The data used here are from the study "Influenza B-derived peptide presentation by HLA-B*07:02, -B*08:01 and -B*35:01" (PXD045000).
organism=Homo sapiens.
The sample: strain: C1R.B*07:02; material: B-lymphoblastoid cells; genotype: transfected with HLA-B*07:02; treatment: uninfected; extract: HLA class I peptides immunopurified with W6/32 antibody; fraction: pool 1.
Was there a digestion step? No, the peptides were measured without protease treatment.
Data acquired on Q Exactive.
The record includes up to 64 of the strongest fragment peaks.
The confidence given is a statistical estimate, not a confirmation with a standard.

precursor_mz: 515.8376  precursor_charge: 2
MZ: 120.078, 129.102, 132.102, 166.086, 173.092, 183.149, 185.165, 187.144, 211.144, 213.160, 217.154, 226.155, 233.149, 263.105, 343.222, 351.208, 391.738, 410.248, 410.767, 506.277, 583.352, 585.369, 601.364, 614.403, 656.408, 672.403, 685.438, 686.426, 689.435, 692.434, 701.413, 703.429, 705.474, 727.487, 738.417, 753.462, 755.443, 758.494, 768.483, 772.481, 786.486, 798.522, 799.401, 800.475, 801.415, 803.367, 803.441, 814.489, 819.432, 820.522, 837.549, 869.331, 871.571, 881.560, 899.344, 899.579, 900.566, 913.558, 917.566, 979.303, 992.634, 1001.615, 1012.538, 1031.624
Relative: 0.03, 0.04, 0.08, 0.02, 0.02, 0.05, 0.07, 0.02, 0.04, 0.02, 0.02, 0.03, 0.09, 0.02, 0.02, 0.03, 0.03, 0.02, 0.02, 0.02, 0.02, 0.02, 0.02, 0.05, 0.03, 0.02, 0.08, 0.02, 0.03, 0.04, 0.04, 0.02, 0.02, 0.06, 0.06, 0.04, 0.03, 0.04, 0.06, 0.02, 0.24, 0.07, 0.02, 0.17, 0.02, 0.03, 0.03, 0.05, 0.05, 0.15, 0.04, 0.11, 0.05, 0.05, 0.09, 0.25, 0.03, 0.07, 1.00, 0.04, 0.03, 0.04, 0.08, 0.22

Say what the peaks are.
120.078 = imm F | 132.102 = y(1) | 173.092 = int AT | 183.149 = a(2) | 211.144 = b(2) | 226.155 = int PK | 233.149 = y(2) | 410.767 = y(7)^2 | 614.403 = b(5) | 685.438 = int PKKFIA | 692.434 = y(6) | 727.487 = b(6) | 798.522 = b(7) | 820.522 = y(7) | 871.571 = a(8) | 881.560 = b(8)-H2O | 899.579 = b(8)

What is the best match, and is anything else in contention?
LPKKFIATI
Assignment confidence: very strong, 99%